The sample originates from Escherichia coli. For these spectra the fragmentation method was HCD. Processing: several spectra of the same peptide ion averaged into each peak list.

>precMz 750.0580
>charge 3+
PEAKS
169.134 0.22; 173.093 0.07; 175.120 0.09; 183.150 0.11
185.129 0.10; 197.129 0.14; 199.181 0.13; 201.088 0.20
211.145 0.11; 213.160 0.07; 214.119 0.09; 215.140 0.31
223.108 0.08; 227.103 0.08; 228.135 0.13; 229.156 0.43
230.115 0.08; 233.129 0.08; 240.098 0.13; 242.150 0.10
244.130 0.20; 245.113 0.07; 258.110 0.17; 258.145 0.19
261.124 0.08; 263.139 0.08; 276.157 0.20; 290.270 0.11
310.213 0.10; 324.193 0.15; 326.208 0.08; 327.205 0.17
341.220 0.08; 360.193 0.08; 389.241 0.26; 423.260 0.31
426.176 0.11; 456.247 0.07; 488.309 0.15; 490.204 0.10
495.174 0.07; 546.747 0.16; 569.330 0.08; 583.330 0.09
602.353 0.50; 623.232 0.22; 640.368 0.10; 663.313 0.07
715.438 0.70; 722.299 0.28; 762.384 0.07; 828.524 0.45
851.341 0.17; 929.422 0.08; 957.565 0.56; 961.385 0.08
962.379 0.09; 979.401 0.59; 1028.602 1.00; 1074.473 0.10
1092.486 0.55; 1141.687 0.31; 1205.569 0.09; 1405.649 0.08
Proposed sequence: YSDEQVEQLLAELLN[Deamidated]ILEK (99%)
Chemical formula: C100H162N22O36
Calculated monoisotopic mass: 2247.1522 Da
Cleavages seen: 10 of 18
Order not fixed by the main ion series: Y1-E4, A11-E12, L13-I16, E18-K19
Fragment assignments: 223.108 [a2] | 258.145 [y2-H2O] | 276.157 [y2] | 389.241 [y3] | 495.174 [b4] | 623.232 [b5] | 722.299 [b6] | 851.341 [b7] | 961.385 [b8-H2O] | 962.379 [b8-NH3] | 979.401 [b8] | 1074.473 [b9-H2O] | 1092.486 [b9] | 1205.569 [b10] | 1405.649 [b12]